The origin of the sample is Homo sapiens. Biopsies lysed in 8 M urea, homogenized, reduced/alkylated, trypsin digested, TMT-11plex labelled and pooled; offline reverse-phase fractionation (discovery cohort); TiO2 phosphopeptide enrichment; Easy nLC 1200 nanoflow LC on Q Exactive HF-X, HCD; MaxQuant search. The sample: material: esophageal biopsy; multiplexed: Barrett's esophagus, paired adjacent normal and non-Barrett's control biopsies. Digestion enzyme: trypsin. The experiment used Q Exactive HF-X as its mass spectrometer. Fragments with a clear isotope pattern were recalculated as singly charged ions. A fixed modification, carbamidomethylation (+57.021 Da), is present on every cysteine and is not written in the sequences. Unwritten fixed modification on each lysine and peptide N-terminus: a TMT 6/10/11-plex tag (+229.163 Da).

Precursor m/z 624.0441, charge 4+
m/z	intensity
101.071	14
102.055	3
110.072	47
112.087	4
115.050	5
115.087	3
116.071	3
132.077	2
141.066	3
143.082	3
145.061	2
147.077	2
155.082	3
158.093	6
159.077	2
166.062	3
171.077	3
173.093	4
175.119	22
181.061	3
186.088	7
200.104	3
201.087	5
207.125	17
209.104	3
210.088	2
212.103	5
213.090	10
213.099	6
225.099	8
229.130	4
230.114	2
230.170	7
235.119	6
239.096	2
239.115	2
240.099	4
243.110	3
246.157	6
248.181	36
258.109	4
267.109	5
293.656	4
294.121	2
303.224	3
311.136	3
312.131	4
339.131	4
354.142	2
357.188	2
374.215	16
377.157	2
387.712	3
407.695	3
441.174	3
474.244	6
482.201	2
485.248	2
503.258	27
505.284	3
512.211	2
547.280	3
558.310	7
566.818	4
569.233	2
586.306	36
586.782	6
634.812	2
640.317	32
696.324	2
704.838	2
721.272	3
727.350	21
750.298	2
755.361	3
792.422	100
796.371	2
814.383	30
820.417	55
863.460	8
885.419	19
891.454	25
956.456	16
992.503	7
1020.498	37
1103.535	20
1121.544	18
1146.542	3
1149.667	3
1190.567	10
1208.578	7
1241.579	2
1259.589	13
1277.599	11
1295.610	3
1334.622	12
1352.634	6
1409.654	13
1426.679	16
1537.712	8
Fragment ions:
175.12  y1
246.16  y2
374.22  y3
503.26  y4
640.32  y5
727.35  y6
814.38  y7
407.70  y7(2+)
885.42  y8
956.46  y9
586.31  b4
820.42  b6
891.45  b7
1020.50  b8
1121.54  b9
1208.58  b10
1295.61  b11
1352.63  b12
1409.65  b13
1537.71  b14
158.09  y1-NH3
229.13  y2-NH3
357.19  y3-NH3
485.25  y4-H2O
796.37  y7-H2O
1103.54  b9-H2O
1190.57  b10-H2O
1277.60  b11-H2O
1334.62  b12-H2O
696.32  b13-H2O(2+)
558.31  a4
792.42  a6
863.46  a7
992.50  a8
115.05  int(GG)
115.09  int(AA-CO)
141.07  int(GT-H2O)
143.08  int(AA)
145.06  int(SG)
159.08  int(GT)
173.09  int(AE-CO)
186.09  int(GQ)
200.10  int(QA)
201.09  int(AE)
207.13  int(PH-CO)
209.10  int(HA)
212.10  int(AAS-H2O)
225.10  int(SH)
230.11  int(AAS)
235.12  int(PH)
239.12  int(HE-CO)
240.10  int(EQ-H2O)
243.11  int(GGQ)
258.11  int(EQ)
267.11  int(HE)
294.12  int(SSH-H2O)
312.13  int(SSH)
354.14  int(SHE)
441.17  int(SSHE)
482.20  int(SHEQ)
101.07  imm. Q
102.06  imm. E
110.07  imm. H
112.09  imm. R-NH3
230.17  intact tag
Rank 1: Q(-17.03)SGTPHAETSSGGQAASSHEQAR
Match confidence: 0.65
Next best: other 0.35
Neutral mass: 2492.147 Da